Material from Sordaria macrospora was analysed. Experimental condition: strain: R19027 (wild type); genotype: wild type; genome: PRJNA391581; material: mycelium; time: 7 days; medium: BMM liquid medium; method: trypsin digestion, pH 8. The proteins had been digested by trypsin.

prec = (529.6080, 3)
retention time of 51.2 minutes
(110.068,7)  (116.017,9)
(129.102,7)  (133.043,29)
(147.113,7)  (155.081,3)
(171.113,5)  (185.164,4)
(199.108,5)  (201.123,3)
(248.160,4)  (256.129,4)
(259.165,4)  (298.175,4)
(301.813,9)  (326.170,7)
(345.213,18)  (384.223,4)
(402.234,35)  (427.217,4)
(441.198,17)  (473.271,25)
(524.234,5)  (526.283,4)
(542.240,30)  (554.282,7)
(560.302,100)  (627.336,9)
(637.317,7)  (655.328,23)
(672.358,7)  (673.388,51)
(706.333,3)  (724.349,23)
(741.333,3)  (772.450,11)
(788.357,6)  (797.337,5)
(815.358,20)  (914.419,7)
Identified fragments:
147.11,y1
248.16,y2
345.21,y3
402.23,y4
473.27,y5
560.30,y6
673.39,y7
772.45,y8
199.11,b2
298.18,b3
427.22,b4
542.24,b5
655.33,b6
815.36,b7
914.42,b8
129.10,y1-H2O
384.22,y4-H2O
524.23,b5-H2O
637.32,b6-H2O
171.11,a2
627.34,a6
155.08,internal-GP
201.12,internal-IS
256.13,internal-GPT
326.17,internal-PVE
441.20,internal-PVED
554.28,internal-PVEDI
133.04,Imm-C(cam)
Ranking:
* TPVEDIC[Carbamidomethyl]VISAGPTK 99%
Calculated monoisotopic mass: 1585.8022 Da
Error: +0.0 ppm
Explained intensity: 84%
Bond coverage: 13 of 14